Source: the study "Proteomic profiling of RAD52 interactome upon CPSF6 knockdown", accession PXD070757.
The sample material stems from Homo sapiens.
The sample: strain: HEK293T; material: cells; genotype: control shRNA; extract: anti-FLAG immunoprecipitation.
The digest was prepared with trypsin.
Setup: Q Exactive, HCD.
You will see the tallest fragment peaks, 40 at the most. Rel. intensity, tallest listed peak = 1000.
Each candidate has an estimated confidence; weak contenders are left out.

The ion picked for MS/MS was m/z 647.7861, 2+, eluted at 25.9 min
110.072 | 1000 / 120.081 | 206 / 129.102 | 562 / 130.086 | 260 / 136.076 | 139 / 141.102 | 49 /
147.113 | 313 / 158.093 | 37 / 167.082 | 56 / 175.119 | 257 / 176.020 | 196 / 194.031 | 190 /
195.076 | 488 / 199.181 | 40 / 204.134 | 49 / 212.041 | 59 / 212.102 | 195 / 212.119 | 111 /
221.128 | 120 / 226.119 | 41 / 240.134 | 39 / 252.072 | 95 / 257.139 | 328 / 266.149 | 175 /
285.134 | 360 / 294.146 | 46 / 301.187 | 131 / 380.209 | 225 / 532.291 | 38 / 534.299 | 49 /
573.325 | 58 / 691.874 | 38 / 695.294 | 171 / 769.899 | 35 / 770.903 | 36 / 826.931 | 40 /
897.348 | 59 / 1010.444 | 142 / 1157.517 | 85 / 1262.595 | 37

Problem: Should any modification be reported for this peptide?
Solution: Affirmative: carbamidomethylation on C10.

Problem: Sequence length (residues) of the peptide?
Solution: The peptide has 11 residues.

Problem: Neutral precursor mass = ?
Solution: The neutral mass is 1293.558 Da, from (m/z − 1.00728) × 2.

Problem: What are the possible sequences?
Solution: HFLSDTGMAC[Carbamidomethyl]R [very high]

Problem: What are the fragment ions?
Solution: 110.072 [Imm-H], 120.081 [Imm-F], 158.093 [y1-NH3], 175.119 [y1], 257.139 [a2], 285.134 [b2], 380.209 [b3-H2O], 695.294 [y6], 897.348 [y8], 1010.444 [y9], 1157.517 [y10]

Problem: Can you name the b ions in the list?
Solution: b2.

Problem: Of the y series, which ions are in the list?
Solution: y1, y6, y8, y9 and y10.

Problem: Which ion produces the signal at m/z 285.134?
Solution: The ion b2 gives the peak at m/z 285.134; it corresponds to the first 2 residues (HF), charge 1+.

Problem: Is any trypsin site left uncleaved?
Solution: It has none.